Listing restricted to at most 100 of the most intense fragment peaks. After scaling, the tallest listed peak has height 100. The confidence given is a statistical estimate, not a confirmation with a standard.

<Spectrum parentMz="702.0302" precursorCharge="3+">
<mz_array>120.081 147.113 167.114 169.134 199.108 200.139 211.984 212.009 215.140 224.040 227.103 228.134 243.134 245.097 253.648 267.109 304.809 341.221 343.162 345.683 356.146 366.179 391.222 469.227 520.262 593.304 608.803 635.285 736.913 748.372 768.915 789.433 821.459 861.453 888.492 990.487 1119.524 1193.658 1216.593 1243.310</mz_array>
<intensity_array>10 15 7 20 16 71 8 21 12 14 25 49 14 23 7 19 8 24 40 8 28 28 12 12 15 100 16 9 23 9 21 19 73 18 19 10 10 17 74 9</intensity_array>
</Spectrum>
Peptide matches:
1) EHVINPVVPEELIDEE(me)TK	0.80
2) EHVINPVVPEELIDE(me)ETK	0.10
Positional isomers that this scan does not fully resolve.
From protein: S-adenosylmethionine synthase (metK, P54419)
Location: 219-236
Measured neutral mass: 2103.069 Da
Assigned peaks, assuming the first: {"y1": 147.113, "PE-CO internal": 199.108, "IN-CO internal": 200.139, "EL-CO internal": 215.140, "PE internal": 227.103, "IN internal": 228.134, "EL internal": 243.134, "b2": 267.109, "b6(2+)": 345.683, "PEE internal": 356.146, "b3": 366.179, "y3": 391.222, "PEEL internal": 469.227, "y4": 520.262, "b5": 593.304, "y10(2+)": 608.803, "y5": 635.285, "y6": 748.372, "b7": 789.433, "y7": 861.453, "b8": 888.492, "y8": 990.487, "y9": 1119.524, "y10": 1216.593}

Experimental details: This one is from Bacillus subtilis subsp. subtilis str. 168. Experimental condition: strain: 168. Proteins were digested with trypsin. Data were collected on Q Exactive.